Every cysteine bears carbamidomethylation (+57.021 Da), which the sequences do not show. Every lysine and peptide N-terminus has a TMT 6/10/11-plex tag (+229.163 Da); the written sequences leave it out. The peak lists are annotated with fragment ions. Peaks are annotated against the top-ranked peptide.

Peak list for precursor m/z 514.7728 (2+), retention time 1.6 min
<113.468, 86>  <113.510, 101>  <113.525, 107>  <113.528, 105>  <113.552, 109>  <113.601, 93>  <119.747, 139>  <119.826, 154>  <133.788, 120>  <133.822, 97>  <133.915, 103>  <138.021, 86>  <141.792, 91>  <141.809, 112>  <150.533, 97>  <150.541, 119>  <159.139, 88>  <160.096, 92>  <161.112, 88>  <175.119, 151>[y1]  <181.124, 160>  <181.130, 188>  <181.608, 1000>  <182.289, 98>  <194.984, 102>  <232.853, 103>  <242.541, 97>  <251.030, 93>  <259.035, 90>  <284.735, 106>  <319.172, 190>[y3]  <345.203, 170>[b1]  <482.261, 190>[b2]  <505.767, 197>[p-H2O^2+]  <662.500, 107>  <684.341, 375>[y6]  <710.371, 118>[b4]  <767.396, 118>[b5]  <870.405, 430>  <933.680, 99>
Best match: DHVEGSR, 90%
Modified residues: only the fixed ones; Calculated monoisotopic mass: 1027.5250 Da; Intensity explained: 24%; Cleavages seen: 5 of 6; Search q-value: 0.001; Source protein: Glycerol kinase (glpK, P0A6F4); Position in protein: 147-153; Termini: one end was not made by the enzyme

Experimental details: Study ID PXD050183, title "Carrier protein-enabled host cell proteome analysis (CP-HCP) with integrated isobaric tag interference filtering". Sample source (organism): Escherichia coli. DH5-alpha E. coli grown in LB, lysed, trypsin-digested, TMT-labelled and multiplexed with varying carrier proteome and BSA; analysed on Orbitrap Fusion by data-dependent MS2 or SPS-MS3 with real-time search. The sample: strain: DH5-alpha; material: cell lysate digest; medium: LB broth. The proteins had been digested by trypsin. Mass spectrometer: Orbitrap Fusion. Fragmentation method: HCD.